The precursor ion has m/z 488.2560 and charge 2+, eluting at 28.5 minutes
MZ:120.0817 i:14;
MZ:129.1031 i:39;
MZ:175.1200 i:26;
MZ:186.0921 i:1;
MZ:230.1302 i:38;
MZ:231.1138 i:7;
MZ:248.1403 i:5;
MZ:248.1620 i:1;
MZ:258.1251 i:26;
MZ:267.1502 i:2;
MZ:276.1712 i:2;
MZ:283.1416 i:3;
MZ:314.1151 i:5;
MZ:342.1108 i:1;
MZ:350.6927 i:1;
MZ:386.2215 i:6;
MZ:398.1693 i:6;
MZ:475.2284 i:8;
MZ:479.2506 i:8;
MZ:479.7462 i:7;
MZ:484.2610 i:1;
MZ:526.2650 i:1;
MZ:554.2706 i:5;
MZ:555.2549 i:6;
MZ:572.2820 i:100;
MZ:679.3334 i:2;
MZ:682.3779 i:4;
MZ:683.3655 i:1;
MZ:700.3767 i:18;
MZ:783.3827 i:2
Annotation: y1 +R 175.1200; y4 +GQD 475.2284; y5 +P 572.2820; y6 +K 700.3767; y6++ 350.6927; y5-H2O 554.2706; y5-NH3 555.2549; b2-H2O 258.1251; b3-H2O 386.2215; b4-NH3 484.2610; b7-H2O 783.3827; a2 248.1403; precursor-H2O++ 479.2506; precursor-NH3++ 479.7462; internal FK 276.1712; internal PGQ 283.1416; internal PGQD 398.1693; F immonium 120.0817
Interpretation: QFKPGQDR
P(correct): 99%
Elemental formula: C42H66N14O13; Monoisotopic mass: 974.4934 Da; Cleavages seen: 4 of 7; From protein: Glucosamine-6-phosphate deaminase 2 (GNPDA2, Q8TDQ7); Position in protein: 26-33; Species: Homo sapiens; Measured neutral mass: 974.497 Da; Order not fixed by the main ion series: Q1-F2, G5-D7

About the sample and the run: The biological source of the sample is Homo sapiens. Fragmentation mode: HCD.